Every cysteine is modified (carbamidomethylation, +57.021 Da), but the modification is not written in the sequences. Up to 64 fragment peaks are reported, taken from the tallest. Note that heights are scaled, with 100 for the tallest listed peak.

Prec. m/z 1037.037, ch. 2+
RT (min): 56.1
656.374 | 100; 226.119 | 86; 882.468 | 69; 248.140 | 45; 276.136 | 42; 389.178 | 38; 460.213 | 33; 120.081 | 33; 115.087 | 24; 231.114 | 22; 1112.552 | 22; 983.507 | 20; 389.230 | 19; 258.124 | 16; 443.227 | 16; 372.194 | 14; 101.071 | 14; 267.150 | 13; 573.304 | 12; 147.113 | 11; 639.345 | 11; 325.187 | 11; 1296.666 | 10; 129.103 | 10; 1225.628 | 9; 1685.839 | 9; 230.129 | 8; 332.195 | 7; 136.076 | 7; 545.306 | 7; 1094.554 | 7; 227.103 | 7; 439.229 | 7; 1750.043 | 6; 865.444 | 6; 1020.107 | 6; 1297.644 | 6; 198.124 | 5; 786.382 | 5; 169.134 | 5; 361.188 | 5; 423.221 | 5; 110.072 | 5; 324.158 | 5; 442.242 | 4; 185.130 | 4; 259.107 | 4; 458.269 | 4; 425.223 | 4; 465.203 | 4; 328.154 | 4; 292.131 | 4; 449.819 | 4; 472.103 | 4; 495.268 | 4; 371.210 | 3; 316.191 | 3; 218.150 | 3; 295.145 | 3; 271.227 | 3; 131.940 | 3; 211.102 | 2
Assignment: QFLPQYAIETPEPVQNAK (0.99)
Chemical formula: C95H145N23O29 | Matched intensity: 71% | Residues whose order the peaks leave open: Q1-F2, L3-Y6, P11-E12, P13-Q15
Identified fragments:
656.374 | 100 = y6; 226.119 | 86 = PQ internal; 882.468 | 69 = y8; 248.140 | 45 = a2; 276.136 | 42 = b2; 389.178 | 38 = n/a; 460.213 | 33 = n/a; 120.081 | 33 = immonium F; 115.087 | 24 = n/a; 231.114 | 22 = n/a; 1112.552 | 22 = y10; 983.507 | 20 = y9; 389.230 | 19 = n/a; 258.124 | 16 = b2-H2O; 443.227 | 16 = y4-NH3; 372.194 | 14 = b3-NH3; 101.071 | 14 = a1; 267.150 | 13 = n/a; 573.304 | 12 = PQYAI internal; 147.113 | 11 = y1; 639.345 | 11 = y6-NH3; 325.187 | 11 = PVQ internal; 1296.666 | 10 = y12; 129.103 | 10 = y1-H2O; 1225.628 | 9 = y11; 1685.839 | 9 = n/a; 230.129 | 8 = n/a; 332.195 | 7 = y3; 136.076 | 7 = immonium Y; 545.306 | 7 = n/a; 1094.554 | 7 = y10-H2O; 227.103 | 7 = PE internal; 439.229 | 7 = PVQN internal; 1750.043 | 6 = n/a; 865.444 | 6 = y8-NH3; 1020.107 | 6 = n/a; 1297.644 | 6 = n/a; 198.124 | 5 = PQ-CO internal; 786.382 | 5 = n/a; 169.134 | 5 = n/a; 361.188 | 5 = n/a; 423.221 | 5 = PEPV internal; 110.072 | 5 = n/a; 324.158 | 5 = PEP internal; 442.242 | 4 = y4-H2O; 185.130 | 4 = AI internal; 259.107 | 4 = b2-NH3; 458.269 | 4 = n/a; 425.223 | 4 = n/a; 465.203 | 4 = n/a; 328.154 | 4 = n/a; 292.131 | 4 = QY internal; 449.819 | 4 = n/a; 472.103 | 4 = n/a; 495.268 | 4 = n/a; 371.210 | 3 = b3-H2O; 316.191 | 3 = n/a; 218.150 | 3 = y2; 295.145 | 3 = n/a; 271.227 | 3 = n/a; 131.940 | 3 = n/a; 211.102 | 2 = n/a

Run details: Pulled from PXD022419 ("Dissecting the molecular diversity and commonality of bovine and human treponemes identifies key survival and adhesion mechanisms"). Sample details: material: cell pellet. enzyme=trypsin. Spectra were acquired on Q Exactive.